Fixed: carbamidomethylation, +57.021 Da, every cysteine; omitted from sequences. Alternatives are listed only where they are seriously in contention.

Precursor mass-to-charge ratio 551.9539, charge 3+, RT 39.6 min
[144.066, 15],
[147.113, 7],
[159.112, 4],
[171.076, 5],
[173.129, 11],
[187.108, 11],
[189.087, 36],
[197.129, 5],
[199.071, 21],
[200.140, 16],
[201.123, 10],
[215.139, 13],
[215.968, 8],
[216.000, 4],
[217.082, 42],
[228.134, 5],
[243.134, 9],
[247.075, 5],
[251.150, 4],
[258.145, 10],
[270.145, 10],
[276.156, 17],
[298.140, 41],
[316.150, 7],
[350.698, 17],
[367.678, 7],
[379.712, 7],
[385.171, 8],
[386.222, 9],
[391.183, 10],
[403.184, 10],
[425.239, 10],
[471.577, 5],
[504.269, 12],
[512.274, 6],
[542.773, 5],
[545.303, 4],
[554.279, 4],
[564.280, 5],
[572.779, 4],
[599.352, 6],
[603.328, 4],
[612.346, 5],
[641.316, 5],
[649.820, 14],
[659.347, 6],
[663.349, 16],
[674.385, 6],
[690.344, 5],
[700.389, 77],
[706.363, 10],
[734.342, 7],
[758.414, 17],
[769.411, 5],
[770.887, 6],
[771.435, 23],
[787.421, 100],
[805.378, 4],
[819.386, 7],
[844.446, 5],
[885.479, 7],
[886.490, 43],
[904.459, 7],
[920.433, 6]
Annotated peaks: 147.113 -> y1, 276.156 -> y2, 690.344 -> y5, 819.386 -> y6, 920.433 -> y7, 649.820 -> y10^2, 706.363 -> y11^2, 770.887 -> y12^2, 243.134 -> b2, 258.145 -> y2-H2O, 572.779 -> y9-NH3^2, 603.328 -> b5-H2O, 215.139 -> a2
Best hit: LELHQLTEEEREK (0.90)
Elemental formula: C70H116N20O26
Calculated mass: 1652.8370 Da
Mass error: +1.8 ppm
Share of listed intensity explained: 14%
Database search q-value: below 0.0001
From protein: Nesprin-2 (SYNE2, F1MF78)
Position in protein: 1675-1687
Precursor neutral mass: 1652.840 Da

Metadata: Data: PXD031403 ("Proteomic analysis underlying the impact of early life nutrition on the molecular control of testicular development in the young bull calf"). The sample derives from Bos taurus. The sample: material: testes parenchyma. The protease used was trypsin. Precursors were fragmented using HCD; instrument: Q Exactive.